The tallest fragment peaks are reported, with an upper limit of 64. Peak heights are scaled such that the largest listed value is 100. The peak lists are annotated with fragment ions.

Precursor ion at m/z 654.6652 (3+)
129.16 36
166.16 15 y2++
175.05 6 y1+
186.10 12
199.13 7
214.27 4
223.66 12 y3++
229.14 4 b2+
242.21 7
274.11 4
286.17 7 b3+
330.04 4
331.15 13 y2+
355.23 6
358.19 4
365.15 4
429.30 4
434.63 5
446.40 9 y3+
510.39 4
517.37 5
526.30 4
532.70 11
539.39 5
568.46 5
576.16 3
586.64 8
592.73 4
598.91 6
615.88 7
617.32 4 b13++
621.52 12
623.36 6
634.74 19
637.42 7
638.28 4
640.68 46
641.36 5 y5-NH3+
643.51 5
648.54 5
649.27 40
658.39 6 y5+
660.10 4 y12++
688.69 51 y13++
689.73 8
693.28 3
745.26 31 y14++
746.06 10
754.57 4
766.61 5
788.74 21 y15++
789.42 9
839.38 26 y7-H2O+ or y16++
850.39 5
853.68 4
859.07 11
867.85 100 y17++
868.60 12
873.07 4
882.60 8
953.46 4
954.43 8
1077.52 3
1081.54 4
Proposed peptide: GK[Carbamyl]GTSIGFGASVQAPDDRR (0.80); else [Carbamyl]-GKGTSIGFGASVQAPDDRR (0.05)
These differ only in where the modification sits.
Protein match: ATP-dependent Clp protease ATP-binding subunit ClpX (clpX, A9W5F6)
Protein positions: 261-279
Taxon: Methylorubrum extorquens

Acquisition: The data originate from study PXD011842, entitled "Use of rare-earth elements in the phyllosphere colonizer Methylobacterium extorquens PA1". Origin (species): Methylorubrum extorquens PA1. Sample details: strain: PA1; material: bacterial cells. For digestion, trypsin was used. Mass spectrometer: Orbitrap Fusion. Fragmentation method: HCD. Low-resolution MS/MS; allow 0.5 m/z on fragment masses.